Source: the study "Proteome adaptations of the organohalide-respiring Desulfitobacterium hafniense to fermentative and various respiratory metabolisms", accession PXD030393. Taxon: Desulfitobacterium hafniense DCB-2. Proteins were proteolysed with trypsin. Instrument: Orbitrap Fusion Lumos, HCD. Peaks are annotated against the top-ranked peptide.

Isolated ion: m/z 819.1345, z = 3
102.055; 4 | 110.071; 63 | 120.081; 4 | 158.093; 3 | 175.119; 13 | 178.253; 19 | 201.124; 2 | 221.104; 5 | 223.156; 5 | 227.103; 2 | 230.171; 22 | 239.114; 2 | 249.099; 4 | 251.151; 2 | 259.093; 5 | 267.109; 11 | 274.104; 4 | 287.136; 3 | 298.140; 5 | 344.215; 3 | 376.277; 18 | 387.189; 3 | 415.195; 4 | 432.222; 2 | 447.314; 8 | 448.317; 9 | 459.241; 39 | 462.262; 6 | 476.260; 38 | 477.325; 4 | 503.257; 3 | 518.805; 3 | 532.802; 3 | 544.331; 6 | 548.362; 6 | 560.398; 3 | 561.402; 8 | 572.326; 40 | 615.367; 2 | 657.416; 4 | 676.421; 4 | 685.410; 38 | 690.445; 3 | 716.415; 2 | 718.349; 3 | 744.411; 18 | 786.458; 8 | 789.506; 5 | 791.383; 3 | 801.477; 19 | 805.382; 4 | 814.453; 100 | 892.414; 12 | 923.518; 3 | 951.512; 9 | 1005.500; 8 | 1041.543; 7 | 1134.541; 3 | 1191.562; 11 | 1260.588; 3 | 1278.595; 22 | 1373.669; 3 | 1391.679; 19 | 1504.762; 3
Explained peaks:
- 102.055: Imm-E
- 230.171: tag ion
- 376.277: y1
- 477.325: y2
- 544.331: b4
- 548.362: y3
- 615.367: b5
- 676.421: y4
- 716.415: a6
- 744.411: b6
- 789.506: y5
- 1041.543: b9
Best match: [TMT6plex]-AVGSAEPAEIDGLNILQATK[TMT6plex]
Match confidence: fairly confident
Molecular formula: C102[13C]8H185N25[15N]2O35 | Monoisotopic mass: 2454.3735 Da | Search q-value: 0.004 | Protein: Ribonuclease HII (rnhB, B8FRK8) | Position in protein: 132-151 | Taxon: Desulfitobacterium hafniense | Precursor neutral mass: 2454.382 Da | Residues the ladder does not order: A1-S4, P7-E9, I10-I15